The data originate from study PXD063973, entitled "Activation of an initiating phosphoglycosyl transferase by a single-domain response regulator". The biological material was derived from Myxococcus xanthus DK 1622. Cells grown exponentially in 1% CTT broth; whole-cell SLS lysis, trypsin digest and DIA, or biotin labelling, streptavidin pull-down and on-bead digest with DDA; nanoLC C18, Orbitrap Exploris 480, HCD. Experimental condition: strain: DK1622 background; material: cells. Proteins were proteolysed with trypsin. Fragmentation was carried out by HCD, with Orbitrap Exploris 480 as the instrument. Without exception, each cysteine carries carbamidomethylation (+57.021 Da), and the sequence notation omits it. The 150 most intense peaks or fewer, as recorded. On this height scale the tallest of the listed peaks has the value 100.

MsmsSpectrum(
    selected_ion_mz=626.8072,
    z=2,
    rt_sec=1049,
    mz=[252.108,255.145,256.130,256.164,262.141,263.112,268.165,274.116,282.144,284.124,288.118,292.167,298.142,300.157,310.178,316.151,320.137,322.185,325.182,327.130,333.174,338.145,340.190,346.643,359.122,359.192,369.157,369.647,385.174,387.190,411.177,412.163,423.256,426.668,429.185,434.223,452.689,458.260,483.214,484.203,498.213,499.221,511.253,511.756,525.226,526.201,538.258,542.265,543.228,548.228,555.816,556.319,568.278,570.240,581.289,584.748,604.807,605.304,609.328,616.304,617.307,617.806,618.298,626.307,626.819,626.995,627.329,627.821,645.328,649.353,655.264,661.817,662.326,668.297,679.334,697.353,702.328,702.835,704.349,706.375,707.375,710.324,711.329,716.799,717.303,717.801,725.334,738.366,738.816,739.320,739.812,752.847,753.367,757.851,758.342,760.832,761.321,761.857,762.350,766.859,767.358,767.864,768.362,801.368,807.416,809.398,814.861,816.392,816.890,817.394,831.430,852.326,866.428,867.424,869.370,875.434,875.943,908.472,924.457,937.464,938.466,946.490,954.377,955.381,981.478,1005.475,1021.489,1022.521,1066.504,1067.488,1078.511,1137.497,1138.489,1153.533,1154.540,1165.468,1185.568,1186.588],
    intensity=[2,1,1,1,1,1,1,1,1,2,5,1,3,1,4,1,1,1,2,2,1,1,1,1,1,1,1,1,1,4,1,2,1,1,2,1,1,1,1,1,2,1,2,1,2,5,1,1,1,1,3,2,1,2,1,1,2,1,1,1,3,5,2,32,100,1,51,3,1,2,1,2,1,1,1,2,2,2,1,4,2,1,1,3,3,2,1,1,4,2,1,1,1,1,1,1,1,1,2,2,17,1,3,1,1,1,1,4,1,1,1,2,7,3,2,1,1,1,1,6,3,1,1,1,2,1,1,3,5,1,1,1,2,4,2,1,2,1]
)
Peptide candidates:
#1 VSEAVGEFTADK (confidence 0.99)
Chemical formula: C54H85N13O21 | Precursor mass error: +1.2 ppm | Explained intensity: 19% | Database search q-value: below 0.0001 | From protein: ABC transporter, ATP-binding protein (MXAN_3986, Q1D5A7) | Measured neutral mass: 1251.600 Da | Residues the ladder does not order: D11-K12
Identified fragments: y2 at 262.141, internal EAV-H2O at 282.144, internal SEA at 288.118, b3-H2O at 298.142, internal EAV at 300.157, b3 at 316.151, y3 at 333.174, a4 at 359.192, b4 at 387.190, y4 at 434.223, y11-H2O(2+) at 568.278, y5 at 581.289, prec-H2O(2+) at 617.806, prec-NH3(2+) at 618.298, y6 at 710.324, y6 M+1 at 711.329, y7 at 767.358, y7 M+1 at 768.362, b8-H2O at 801.368, y8 at 866.428, y8 M+1 at 867.424, y9 at 937.464, y9 M+1 at 938.466, y10 at 1066.504, y11 at 1153.533, y11 M+1 at 1154.540